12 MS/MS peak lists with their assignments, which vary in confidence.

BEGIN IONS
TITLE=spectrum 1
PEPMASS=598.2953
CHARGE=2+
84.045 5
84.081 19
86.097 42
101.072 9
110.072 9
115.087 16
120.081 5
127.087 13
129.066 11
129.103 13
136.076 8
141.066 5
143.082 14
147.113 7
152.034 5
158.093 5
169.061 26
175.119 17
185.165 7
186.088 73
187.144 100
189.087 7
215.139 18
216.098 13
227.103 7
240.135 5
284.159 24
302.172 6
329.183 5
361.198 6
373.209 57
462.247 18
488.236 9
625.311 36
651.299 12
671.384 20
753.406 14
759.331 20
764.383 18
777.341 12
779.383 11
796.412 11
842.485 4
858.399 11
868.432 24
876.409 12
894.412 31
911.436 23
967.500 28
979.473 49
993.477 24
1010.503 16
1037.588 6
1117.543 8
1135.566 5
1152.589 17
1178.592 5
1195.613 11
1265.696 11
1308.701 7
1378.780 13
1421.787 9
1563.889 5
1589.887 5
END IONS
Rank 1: GQVDK(carb)YTWR - fairly high, 90%
Theoretical neutral mass: 1194.5782 Da
Peak labels: imm Q-NH3 = 84.045 | imm Q = 101.072 | imm Y = 136.076 | a(2)+ = 158.093 | b(2)-NH3+ = 169.061 | y(1)+ = 175.119 | b(2)+ = 186.088 | y(2)+ = 361.198 | y(3)+ = 462.247 | y(4)+ = 625.311 | y(5)-NH3+ = 779.383 | y(5)+ = 796.412 | y(6)-NH3+ = 894.412 | y(6)+ = 911.436 | y(7)-NH3+ = 993.477 | y(7)+ = 1010.503

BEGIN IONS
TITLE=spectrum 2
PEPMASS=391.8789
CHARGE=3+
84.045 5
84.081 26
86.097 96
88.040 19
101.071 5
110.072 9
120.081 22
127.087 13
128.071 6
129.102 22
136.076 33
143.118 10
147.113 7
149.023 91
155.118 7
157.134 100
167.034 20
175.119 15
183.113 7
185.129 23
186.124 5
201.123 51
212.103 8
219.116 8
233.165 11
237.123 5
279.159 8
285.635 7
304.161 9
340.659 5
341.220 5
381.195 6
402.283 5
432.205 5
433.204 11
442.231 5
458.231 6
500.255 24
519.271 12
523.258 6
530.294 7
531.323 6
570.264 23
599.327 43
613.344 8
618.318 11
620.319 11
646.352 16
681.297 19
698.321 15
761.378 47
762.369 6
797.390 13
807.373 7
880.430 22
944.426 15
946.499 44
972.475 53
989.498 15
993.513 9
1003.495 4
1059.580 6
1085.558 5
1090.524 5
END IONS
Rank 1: no reliable match

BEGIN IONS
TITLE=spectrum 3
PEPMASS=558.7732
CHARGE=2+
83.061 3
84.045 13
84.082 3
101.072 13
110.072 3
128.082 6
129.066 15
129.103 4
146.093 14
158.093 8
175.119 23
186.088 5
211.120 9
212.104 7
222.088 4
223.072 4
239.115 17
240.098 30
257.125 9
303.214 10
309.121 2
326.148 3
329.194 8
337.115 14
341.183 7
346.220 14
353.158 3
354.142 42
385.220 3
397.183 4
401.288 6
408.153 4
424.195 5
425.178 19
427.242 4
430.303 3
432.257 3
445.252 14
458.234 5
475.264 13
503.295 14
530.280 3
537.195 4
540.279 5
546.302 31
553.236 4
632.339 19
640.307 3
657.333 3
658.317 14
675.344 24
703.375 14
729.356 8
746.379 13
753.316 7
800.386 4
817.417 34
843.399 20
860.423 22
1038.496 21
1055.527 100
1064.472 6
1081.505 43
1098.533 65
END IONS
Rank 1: QQNAEAEK(carb)R - fairly high, 90%
Theoretical neutral mass: 1115.5319 Da
Peak labels: imm E-H2O = 84.045 | a(1)+ = 101.072 | y(1)-NH3+ = 158.093 | y(1)+ = 175.119 | internal NA = 186.088 | b(2)-H2O+ = 239.115 | b(2)-NH3+ = 240.098 | b(2)+ = 257.125 | y(2)-NH3+ = 329.194 | y(2)+ = 346.220 | b(3)-H2O+ = 353.158 | b(3)-NH3+ = 354.142 | b(4)-H2O+ = 424.195 | b(4)-NH3+ = 425.178 | y(3)-NH3+ = 458.234 | y(3)+ = 475.264 | y(4)+ = 546.302 | b(5)-H2O+ = 553.236 | y(5)-H2O+ = 657.333 | y(5)-NH3+ = 658.317 | y(5)+ = 675.344 | y(6)-NH3+ = 729.356 | y(6)+ = 746.379 | b(7)-H2O+ = 753.316 | y(7)-NH3+ = 843.399 | y(7)+ = 860.423

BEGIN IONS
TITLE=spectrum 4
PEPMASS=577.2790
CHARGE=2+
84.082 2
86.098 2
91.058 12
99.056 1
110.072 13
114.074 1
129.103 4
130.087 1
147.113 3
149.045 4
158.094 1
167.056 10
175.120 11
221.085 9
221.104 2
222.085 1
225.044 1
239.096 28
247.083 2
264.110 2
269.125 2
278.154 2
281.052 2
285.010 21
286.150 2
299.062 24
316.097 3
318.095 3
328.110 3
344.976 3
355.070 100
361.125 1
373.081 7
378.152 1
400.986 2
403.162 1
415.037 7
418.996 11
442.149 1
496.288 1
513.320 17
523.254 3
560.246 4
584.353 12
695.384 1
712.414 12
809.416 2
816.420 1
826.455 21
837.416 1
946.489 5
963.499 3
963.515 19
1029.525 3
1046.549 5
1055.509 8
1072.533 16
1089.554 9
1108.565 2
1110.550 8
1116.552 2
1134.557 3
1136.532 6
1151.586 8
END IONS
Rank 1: (carb)-M(ox)HNQAPIQR - fairly high, 90%
Theoretical neutral mass: 1152.5458 Da
Peak labels: imm L/I = 86.098 | imm H = 110.072 | y(1)-NH3+ = 158.094 | y(1)+ = 175.120 | b(2)-CH4SO+ = 264.110 | y(2)-NH3+ = 286.150 | b(2)+ = 328.110 | b(3)-CH4SO+ = 378.152 | b(3)+ = 442.149 | y(4)-NH3+ = 496.288 | y(4)+ = 513.320 | y(5)+ = 584.353 | y(6)-NH3+ = 695.384 | y(6)+ = 712.414 | y(7)+ = 826.455 | y(8)-NH3+ = 946.489 | y(8)+ = 963.515

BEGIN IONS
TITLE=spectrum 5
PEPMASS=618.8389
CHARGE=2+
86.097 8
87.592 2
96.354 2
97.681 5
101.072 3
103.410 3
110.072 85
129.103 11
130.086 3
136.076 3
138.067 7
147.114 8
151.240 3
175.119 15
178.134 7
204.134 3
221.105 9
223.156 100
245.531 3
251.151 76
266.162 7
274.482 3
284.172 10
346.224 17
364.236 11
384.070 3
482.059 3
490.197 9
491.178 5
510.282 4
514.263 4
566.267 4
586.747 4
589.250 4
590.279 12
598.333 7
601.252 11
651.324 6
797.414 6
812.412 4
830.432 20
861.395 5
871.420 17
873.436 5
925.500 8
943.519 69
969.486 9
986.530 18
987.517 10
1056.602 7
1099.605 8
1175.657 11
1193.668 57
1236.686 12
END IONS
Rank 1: HIITSK(carb)TEHK - fairly high, 85%
Theoretical neutral mass: 1235.6622 Da
Peak labels: imm L/I = 86.097 | imm H = 110.072 | y(1)-H2O+ = 129.103 | y(1)-NH3+ = 130.086 | y(1)+ = 147.114 | a(2)+ = 223.156 | b(2)+ = 251.151 | y(2)-H2O+ = 266.162 | y(2)+ = 284.172 | b(3)-H2O+ = 346.224 | b(3)+ = 364.236 | y(4)+ = 514.263 | y(8)+ = 986.530 | y(9)+ = 1099.605

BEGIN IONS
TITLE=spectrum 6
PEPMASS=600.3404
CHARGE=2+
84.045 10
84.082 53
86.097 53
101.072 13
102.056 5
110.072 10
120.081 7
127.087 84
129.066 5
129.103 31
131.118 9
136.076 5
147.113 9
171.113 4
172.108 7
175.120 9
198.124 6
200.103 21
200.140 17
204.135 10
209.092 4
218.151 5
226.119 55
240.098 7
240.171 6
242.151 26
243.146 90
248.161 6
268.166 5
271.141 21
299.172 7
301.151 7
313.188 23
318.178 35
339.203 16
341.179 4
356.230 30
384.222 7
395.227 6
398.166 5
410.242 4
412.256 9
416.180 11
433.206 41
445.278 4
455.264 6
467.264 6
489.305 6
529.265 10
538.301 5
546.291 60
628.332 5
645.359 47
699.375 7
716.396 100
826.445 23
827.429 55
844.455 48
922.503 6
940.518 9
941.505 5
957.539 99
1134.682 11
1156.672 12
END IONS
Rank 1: AK(carb)LQAVLDNGK - fairly high, 90%
Theoretical neutral mass: 1198.6670 Da
Peak labels: imm Q-NH3 = 84.045 | imm K-NH3 = 84.082 | imm L/I = 86.097 | imm Q = 101.072 | y(1)-H2O+ = 129.103 | y(1)+ = 147.113 | internal AV = 171.113 | internal QA-CO = 172.108 | internal QA = 200.103 | y(2)+ = 204.135 | b(2)-NH3+ = 226.119 | internal LQ = 242.151 | b(2)+ = 243.146 | internal QAV = 299.172 | y(3)-NH3+ = 301.151 | internal LQA = 313.188 | y(3)+ = 318.178 | b(3)-NH3+ = 339.203 | b(3)+ = 356.230 | internal LQAV = 412.256 | y(4)-NH3+ = 416.180 | y(4)+ = 433.206 | b(4)-NH3+ = 467.264 | y(5)-NH3+ = 529.265 | b(5)-NH3+ = 538.301 | y(5)+ = 546.291 | y(6)-NH3+ = 628.332 | y(6)+ = 645.359 | y(7)-NH3+ = 699.375 | y(7)+ = 716.396 | y(8)-H2O+ = 826.445 | y(8)-NH3+ = 827.429 | y(8)+ = 844.455 | y(9)-NH3+ = 940.518 | y(9)+ = 957.539

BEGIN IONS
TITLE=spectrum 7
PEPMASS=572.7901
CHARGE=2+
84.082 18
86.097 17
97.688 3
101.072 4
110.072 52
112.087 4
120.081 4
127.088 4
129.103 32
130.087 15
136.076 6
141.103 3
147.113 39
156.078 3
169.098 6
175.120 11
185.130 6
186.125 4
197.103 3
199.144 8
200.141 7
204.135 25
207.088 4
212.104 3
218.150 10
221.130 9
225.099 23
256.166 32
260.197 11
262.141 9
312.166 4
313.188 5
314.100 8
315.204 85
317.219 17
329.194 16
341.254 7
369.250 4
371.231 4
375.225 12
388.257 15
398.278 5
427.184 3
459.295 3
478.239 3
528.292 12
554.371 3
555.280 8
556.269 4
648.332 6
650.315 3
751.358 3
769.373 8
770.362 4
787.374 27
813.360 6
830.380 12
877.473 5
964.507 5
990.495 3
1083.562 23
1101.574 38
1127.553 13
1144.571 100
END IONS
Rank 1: HSTK(carb)AFDPAK - fairly high, 90%
Theoretical neutral mass: 1143.5673 Da
Peak labels: imm K-NH3 = 84.082 | imm H = 110.072 | imm F = 120.081 | y(1)-H2O+ = 129.103 | y(1)-NH3+ = 130.087 | y(1)+ = 147.113 | a(2)+ = 197.103 | y(2)-H2O+ = 200.141 | b(2)-H2O+ = 207.088 | y(2)+ = 218.150 | b(2)+ = 225.099 | y(3)+ = 315.204 | y(6)+ = 648.332 | b(7)-NH3+ = 813.360 | b(7)+ = 830.380 | y(9)-NH3+ = 990.495 | precursor+ = 1144.571

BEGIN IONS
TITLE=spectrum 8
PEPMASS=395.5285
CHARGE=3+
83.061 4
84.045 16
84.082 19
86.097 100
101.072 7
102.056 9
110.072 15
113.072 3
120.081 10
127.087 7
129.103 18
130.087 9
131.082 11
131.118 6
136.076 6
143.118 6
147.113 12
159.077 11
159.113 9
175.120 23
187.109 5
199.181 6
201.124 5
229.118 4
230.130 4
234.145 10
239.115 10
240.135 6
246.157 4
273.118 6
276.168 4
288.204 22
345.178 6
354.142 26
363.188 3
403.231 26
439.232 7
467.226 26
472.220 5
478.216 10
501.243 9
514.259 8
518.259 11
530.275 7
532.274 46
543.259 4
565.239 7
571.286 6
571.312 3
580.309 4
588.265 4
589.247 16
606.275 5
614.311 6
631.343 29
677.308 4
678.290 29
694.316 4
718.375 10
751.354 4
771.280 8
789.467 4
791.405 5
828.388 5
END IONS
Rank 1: no peptide assigned

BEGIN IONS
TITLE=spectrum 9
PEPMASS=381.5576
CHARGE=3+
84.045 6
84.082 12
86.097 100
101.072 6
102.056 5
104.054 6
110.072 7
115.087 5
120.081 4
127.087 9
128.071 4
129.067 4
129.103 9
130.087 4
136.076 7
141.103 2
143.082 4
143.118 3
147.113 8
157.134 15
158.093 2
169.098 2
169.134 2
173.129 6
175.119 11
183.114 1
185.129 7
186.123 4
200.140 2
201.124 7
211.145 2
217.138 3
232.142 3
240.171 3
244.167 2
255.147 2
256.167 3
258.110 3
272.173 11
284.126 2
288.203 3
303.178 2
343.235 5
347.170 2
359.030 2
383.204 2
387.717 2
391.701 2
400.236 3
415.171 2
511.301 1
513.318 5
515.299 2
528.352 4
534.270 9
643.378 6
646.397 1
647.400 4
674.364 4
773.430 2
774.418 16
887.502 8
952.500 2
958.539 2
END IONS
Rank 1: IAALMDK(cam)PVK - medium, 70%
Peak labels: imm K-NH3 = 84.082 | imm L/I = 86.097 | imm M = 104.054 | internal AA-CO = 115.087 | y(1)-H2O+ = 129.103 | y(1)-NH3+ = 130.087 | internal AA = 143.082 | y(1)+ = 147.113 | a(2)+ = 157.134 | b(2)+ = 185.129 | b(3)+ = 256.167 | y(3)+ = 343.235 | y(6)++ = 387.717 | y(9)++ = 515.299 | y(4)+ = 528.352 | y(5)+ = 643.378 | y(6)+ = 774.418 | y(7)+ = 887.502 | y(8)+ = 958.539

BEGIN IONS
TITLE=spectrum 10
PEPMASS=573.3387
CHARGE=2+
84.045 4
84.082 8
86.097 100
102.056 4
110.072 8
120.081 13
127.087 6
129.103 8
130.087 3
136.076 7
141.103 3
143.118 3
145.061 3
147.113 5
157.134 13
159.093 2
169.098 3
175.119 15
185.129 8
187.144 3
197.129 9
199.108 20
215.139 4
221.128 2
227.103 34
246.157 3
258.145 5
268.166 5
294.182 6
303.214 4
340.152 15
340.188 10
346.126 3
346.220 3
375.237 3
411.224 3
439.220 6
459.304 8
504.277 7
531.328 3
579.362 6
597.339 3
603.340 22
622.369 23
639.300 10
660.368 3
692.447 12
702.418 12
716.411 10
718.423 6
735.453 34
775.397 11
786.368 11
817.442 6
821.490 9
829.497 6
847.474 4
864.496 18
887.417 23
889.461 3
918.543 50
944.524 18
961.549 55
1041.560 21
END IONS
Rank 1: IAPELYLK(carb)R - fairly high, 90%
Theoretical neutral mass: 1144.6604 Da
Peak labels: imm E-H2O = 84.045 | imm L/I = 86.097 | imm E = 102.056 | imm Y = 136.076 | internal AP-CO = 141.103 | a(2)+ = 157.134 | internal AP = 169.098 | y(1)+ = 175.119 | b(2)+ = 185.129 | internal PE-CO = 199.108 | internal PE = 227.103 | internal PEL = 340.188 | y(2)+ = 346.220 | b(4)+ = 411.224 | y(3)+ = 459.304 | y(4)+ = 622.369 | y(5)-NH3+ = 718.423 | y(5)+ = 735.453 | y(6)-NH3+ = 847.474 | y(6)+ = 864.496 | y(7)-NH3+ = 944.524 | y(7)+ = 961.549

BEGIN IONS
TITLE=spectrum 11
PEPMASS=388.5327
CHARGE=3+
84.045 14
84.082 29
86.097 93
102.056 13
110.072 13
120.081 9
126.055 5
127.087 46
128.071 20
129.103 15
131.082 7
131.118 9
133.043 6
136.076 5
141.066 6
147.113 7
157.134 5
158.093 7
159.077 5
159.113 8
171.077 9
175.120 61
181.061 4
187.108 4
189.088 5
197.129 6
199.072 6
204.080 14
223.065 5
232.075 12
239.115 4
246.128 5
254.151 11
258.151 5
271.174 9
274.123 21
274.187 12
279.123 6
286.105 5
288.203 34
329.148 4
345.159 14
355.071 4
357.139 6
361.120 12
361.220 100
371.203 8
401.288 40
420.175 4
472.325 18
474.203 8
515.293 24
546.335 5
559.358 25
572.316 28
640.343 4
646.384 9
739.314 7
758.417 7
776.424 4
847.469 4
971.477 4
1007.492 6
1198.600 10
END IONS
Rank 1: IC(cam)AETGK(carb)SVR - fairly high, 90%
Theoretical neutral mass: 1162.5765 Da
Peak labels: imm E-H2O = 84.045 | imm L/I = 86.097 | imm E = 102.056 | internal TG-CO = 131.082 | imm C(cam) = 133.043 | internal TG-H2O = 141.066 | y(1)-NH3+ = 158.093 | internal TG = 159.077 | internal SV-CO = 159.113 | y(1)+ = 175.120 | internal SV = 187.108 | internal C(cam)A-CO = 204.080 | internal C(cam)A = 232.075 | a(2)+ = 246.128 | y(4)-NH3++ = 258.151 | b(2)+ = 274.123 | y(2)+ = 274.187 | b(3)+ = 345.159 | internal C(cam)AE = 361.120 | y(3)+ = 361.220 | b(4)+ = 474.203 | y(4)-NH3+ = 515.293 | y(5)-NH3+ = 572.316

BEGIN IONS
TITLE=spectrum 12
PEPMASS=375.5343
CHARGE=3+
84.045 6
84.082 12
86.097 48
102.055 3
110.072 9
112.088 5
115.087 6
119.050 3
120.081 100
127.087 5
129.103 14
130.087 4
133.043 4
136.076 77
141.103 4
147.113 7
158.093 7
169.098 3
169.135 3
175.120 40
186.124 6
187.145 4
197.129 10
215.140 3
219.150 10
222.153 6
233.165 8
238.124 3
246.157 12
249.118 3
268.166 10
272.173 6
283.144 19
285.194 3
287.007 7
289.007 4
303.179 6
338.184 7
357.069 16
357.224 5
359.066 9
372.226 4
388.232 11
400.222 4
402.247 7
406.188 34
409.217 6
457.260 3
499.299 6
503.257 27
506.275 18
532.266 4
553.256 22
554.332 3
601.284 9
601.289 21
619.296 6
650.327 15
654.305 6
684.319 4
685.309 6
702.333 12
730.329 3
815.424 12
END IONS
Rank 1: VK(cam)SVTFC(cam)AR - medium, 70%
Peak labels: imm R-NH3 = 112.088 | imm F = 120.081 | imm C(cam) = 133.043 | y(1)-NH3+ = 158.093 | y(1)+ = 175.120 | y(2)+ = 246.157 | b(2)-NH3+ = 268.166 | b(2)+ = 285.194 | b(3)+ = 372.226 | y(3)+ = 406.188 | y(4)+ = 553.256 | b(5)-H2O+ = 554.332 | y(5)+ = 654.305

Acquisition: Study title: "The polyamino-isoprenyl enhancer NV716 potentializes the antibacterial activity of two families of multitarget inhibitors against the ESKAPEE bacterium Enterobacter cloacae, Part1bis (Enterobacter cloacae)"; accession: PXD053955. The sample derives from Enterobacter cloacae. Digestion of the proteins employed trypsin. The instrument used was Q Exactive Plus. The peak lists were processed by MaxQuant, which moves fragments of known charge to their 1+ m/z.